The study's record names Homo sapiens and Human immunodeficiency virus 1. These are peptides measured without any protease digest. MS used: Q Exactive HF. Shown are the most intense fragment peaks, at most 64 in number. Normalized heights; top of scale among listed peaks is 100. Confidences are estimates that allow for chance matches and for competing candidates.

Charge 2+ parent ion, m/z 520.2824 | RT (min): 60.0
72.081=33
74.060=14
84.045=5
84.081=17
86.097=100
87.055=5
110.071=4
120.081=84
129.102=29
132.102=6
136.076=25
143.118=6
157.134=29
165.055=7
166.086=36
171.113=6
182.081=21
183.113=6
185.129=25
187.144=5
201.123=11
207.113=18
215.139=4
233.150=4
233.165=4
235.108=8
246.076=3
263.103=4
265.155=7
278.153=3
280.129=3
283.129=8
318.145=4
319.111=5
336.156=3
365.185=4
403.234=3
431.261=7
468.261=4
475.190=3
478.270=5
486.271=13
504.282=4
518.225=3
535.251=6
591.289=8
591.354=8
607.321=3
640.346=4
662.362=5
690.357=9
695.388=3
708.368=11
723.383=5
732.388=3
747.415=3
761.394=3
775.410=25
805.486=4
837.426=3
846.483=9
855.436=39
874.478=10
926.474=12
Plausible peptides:
- LAFTRGEVF	0.99
Mods: none
Observed mass: 1038.550 Da
Order not fixed by the main ion series: R5-E7
Assigned peaks: 86.097 -> Imm-L/I | 120.081 -> Imm-F | 855.436 -> y7 | 166.086 -> y1 | 72.081 -> Imm-V | 157.134 -> a2 | 775.410 -> b7 | 185.129 -> b2 | 74.060 -> Imm-T | 926.474 -> y8 | 708.368 -> y6 | 874.478 -> b8 | 846.483 -> a8 | 690.357 -> y6-H2O | 265.155 -> y2 | 84.045 -> Imm-E-H2O | 747.415 -> a7 | 837.426 -> y7-H2O | 607.321 -> y5
Likely also present: YATIILSKM/2 at m/z 520.30, with 235.108 -> b2 | 278.153 -> y2 | 336.156 -> b3 | 365.185 -> y3 | 478.270 -> y4 | 591.354 -> y5 | 805.486 -> y7